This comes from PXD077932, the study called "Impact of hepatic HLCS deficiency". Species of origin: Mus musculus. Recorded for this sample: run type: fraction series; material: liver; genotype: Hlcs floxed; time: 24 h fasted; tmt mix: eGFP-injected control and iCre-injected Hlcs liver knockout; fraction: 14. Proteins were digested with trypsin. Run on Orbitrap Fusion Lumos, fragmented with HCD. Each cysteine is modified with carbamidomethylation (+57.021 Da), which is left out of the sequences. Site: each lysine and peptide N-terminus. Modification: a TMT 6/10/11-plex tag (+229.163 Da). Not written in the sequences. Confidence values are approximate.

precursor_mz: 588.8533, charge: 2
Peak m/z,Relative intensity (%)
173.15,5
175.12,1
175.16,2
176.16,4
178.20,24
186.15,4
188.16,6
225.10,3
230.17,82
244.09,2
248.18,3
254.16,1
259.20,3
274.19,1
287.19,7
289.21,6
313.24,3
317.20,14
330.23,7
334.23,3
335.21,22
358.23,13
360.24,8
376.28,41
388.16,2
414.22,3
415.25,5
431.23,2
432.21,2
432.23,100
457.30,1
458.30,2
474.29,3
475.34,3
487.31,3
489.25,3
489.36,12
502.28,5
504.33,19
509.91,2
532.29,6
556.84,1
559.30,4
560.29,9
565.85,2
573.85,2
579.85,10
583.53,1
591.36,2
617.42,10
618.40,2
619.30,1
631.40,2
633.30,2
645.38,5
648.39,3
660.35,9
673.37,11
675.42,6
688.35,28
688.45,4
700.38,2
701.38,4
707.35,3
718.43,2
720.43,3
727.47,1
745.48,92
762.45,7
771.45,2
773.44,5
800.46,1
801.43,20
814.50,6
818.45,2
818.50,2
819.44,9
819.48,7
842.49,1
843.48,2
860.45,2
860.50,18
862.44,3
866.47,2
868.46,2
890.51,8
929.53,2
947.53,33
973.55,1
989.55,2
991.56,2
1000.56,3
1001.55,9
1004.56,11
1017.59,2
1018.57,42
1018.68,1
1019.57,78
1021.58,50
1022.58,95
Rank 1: GAGSGELK - 0.99
PTMs: only the fixed ones; Theoretical neutral mass: 1175.6916 Da; Precursor error: +0.4 ppm; Matched intensity: 26%; Bonds covered: 7 of 7; Precursor neutral mass: 1175.692 Da; Residues whose order the peaks leave open: none
Fragment ions:
* 376.28 = y1
* 489.36 = y2
* 618.40 = y3
* 675.42 = y4
* 762.45 = y5
* 819.48 = y6
* 890.51 = y7
* 287.19 = b1
* 358.23 = b2
* 415.25 = b3
* 502.28 = b4
* 559.30 = b5
* 688.35 = b6
* 801.43 = b7
* 259.20 = a1
* 330.23 = a2
* 474.29 = a4
* 660.35 = a6
* 773.44 = a7
* 579.85 = precursor-H2O++
* 230.17 = tag ion